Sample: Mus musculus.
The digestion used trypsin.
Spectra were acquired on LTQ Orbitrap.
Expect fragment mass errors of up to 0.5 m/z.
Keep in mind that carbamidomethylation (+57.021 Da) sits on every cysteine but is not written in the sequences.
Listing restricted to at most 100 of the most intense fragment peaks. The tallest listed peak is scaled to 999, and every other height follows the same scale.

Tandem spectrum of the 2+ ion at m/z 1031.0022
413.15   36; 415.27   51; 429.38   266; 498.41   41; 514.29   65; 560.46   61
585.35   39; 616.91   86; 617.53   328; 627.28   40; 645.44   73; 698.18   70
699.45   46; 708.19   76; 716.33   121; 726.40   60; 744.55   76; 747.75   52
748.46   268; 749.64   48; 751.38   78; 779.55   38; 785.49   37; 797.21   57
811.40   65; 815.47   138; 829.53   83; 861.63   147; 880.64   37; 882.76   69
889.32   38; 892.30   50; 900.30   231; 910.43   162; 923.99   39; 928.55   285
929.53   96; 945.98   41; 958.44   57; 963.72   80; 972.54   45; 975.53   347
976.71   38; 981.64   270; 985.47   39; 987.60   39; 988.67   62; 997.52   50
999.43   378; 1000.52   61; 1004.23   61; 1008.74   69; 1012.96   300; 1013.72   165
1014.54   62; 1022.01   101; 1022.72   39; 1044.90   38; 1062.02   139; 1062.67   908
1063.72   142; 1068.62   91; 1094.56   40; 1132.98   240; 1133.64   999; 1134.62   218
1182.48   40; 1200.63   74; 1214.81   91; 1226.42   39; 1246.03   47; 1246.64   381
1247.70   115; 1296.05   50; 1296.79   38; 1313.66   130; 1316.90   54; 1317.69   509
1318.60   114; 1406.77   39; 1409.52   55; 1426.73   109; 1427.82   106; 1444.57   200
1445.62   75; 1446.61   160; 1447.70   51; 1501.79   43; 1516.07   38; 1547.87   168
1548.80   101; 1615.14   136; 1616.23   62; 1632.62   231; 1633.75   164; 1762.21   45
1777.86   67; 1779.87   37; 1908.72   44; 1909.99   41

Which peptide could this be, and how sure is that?
VPSTETEALASNLMGMFEK[+6.0201] (prob. 99%)

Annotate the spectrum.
{"429.38": "y3", "560.46": "y4", "617.53": "y5", "748.46": "y6", "861.63": "y7", "975.53": "y8", "1062.67": "y9", "1133.64": "y10", "1246.64": "y11", "1317.69": "y12", "1446.61": "y13", "1547.87": "y14", "1777.86": "y16", "514.29": "b5", "744.55": "b7", "815.47": "b8", "928.55": "b9", "999.43": "b10", "1200.63": "b12", "1313.66": "b13", "1444.57": "b14", "1501.79": "b15", "1632.62": "b16", "1779.87": "b17", "958.44": "y8-NH3", "726.40": "b7-H2O", "910.43": "b9-H2O", "1068.62": "b11-H2O", "1296.79": "b13-NH3", "1426.73": "b14-H2O", "716.33": "a7", "981.64": "b10-H2O or y18++", "1022.01": "p-H2O++", "749.64": "y6 M+1", "929.53": "b9 M+1", "976.71": "y8 M+1", "1000.52": "b10 M+1", "1063.72": "y9 M+1", "1134.62": "y10 M+1", "1247.70": "y11 M+1", "1318.60": "y12 M+1", "1445.62": "b14 M+1", "1447.70": "y13 M+1", "1548.80": "y14 M+1", "1633.75": "b16 M+1"}

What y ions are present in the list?
y3, y4, y5, y6, y7, y8, y9, y10, y11, y12, y13, y14 and y16.

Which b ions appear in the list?
b5, b7, b8, b9, b10, b12, b13, b14, b15, b16 and b17.

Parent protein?
Rab GDP dissociation inhibitor alpha (Gdi1, P50396), residues 119 to 137.

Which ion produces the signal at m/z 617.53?
m/z 617.53 is due to y5, that is, the last 5 residues (GMFEK), charge 1+.